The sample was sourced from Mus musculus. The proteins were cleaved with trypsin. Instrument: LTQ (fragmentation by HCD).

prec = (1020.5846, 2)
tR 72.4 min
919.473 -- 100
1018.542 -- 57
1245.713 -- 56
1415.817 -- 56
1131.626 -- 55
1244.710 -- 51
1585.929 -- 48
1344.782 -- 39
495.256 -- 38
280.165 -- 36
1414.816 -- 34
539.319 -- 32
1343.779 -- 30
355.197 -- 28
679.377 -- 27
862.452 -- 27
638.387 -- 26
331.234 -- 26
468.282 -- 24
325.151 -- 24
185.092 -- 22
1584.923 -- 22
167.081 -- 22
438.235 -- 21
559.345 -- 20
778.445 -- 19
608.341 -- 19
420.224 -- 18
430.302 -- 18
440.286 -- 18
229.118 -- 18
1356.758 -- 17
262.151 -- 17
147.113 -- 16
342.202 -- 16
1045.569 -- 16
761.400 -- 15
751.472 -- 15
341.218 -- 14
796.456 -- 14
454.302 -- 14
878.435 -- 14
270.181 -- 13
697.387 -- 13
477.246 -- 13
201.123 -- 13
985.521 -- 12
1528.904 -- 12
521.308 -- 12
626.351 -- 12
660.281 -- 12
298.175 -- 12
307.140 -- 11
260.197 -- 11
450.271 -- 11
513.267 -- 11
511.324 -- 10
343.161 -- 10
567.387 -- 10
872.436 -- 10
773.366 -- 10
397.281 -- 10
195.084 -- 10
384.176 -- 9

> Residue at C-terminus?
Lysine, K.

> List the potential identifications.
SAPSIGIAVILVGTSDEVAIK
P(correct): 99%

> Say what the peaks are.
y1	147.11
y2	260.20
y3	331.23
y4	430.30
y5	559.35
y7	761.40
y8	862.45
y9	919.47
y10	1018.54
y11	1131.63
y12	1244.71
y13	1343.78
y14	1414.82
y16	1584.92
b4	343.16
b6	513.27
b7	626.35
b8	697.39
b9	796.46
b4-18	325.15
b5-18	438.24
b6-18	495.26
b7-18	608.34
b8-18	679.38
b9-18	778.45
PS-18 internal	167.08
PS internal	185.09
SI internal	201.12
EV internal	229.12
LVG internal	270.18
PSI-18 internal	280.17
PSI internal	298.18
GIAV internal	341.22
PSIG internal	355.20
IAVI internal	397.28
PSIGI internal	468.28
PSIGIA internal	539.32
y12 isotope	1245.71
y13 isotope	1344.78
y14 isotope	1415.82

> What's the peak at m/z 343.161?
The peak at m/z 343.161 is b4: the first 4 residues (SAPS), charge 1+.

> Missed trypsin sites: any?
It has none.

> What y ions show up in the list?
y1, y2, y3, y4, y5, y7, y8, y9, y10, y11, y12, y13, y14 and y16.

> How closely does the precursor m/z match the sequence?
The calculated value is m/z 1020.5830, and the resulting error is +1.6 ppm.